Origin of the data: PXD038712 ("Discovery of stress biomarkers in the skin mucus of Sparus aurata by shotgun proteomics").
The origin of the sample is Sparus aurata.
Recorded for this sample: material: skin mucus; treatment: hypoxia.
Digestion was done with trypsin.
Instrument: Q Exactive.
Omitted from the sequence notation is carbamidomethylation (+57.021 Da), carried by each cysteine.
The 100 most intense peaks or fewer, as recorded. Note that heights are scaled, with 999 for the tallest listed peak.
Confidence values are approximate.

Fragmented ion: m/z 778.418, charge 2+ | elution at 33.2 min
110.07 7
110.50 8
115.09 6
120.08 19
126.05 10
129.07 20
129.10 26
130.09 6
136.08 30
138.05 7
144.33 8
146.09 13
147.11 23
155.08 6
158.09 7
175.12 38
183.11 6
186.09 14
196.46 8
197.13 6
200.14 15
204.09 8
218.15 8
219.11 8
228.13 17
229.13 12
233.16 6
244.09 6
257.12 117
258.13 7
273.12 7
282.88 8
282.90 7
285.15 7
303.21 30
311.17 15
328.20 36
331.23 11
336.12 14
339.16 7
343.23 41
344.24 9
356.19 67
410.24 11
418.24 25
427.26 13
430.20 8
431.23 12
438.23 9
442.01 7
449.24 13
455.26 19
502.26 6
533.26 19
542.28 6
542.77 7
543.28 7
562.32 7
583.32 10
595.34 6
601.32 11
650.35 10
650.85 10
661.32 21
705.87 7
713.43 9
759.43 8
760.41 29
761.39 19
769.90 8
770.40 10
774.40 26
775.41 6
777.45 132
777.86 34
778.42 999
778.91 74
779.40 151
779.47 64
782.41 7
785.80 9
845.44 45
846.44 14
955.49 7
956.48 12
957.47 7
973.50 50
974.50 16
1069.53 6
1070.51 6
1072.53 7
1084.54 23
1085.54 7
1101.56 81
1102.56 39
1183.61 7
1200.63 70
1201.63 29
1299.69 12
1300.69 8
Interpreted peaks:
- y1+ +K, 147.11
- y2+ +R, 303.21
- y3+ +D, 418.24
- y4+ +D, 533.26
- y5+ +Q, 661.32
- y6+ +L, 774.40
- y7+ +A, 845.44
- y8+ +Q, 973.50
- y9+ +Q, 1101.56
- y10+ +V, 1200.63
- y11+ +V, 1299.69
- y11++, 650.35
- b2+ +AG, 129.07
- b3+ +Q, 257.12
- b4+ +V, 356.19
- b5+ +V, 455.26
- b6+ +Q, 583.32
- b8+ +QA, 782.41
- y1-H2O+, 129.10
- y1-NH3+, 130.09
- y8-H2O+, 955.49
- y8-NH3+, 956.48
- y9-NH3+, 1084.54
- y9-H2O++, 542.28
- y9-NH3++, 542.77
- y10-NH3+, 1183.61
- y12-NH3++, 705.87
- b4-NH3+, 339.16
- b5-NH3+, 438.23
- a3+, 229.13
- a4+, 328.20
- a5+, 427.26
- p-NH3++, 769.90
- int GQ-CO, 158.09
- int GQ, 186.09
- int QV-CO, 200.14
- int QV, 228.13
- int QD, 244.09
- int GQV, 285.15
- b3+ isotope, 258.13
- y11++ isotope, 650.85
- p-NH3++ isotope, 770.40
- y6+ isotope, 775.41
- y7+ isotope, 846.44
- y8-NH3+ isotope, 957.47
- y8+ isotope, 974.50
- y9-NH3+ isotope, 1085.54
- y9+ isotope, 1102.56
- y10+ isotope, 1201.63
- y11+ isotope, 1300.69
Top hit: AGQVVQQALQDDRK
P(correct): 90%
Lower-ranked matches: n/a
Modifications: none
Formula: C64H110N22O23
Calculated mass: 1554.8114 Da
From protein: Inositol-1-monophosphatase (IMPA1, A0A671Z4X4)
Species: Sparus aurata
Stretches of unproven order: A1-G2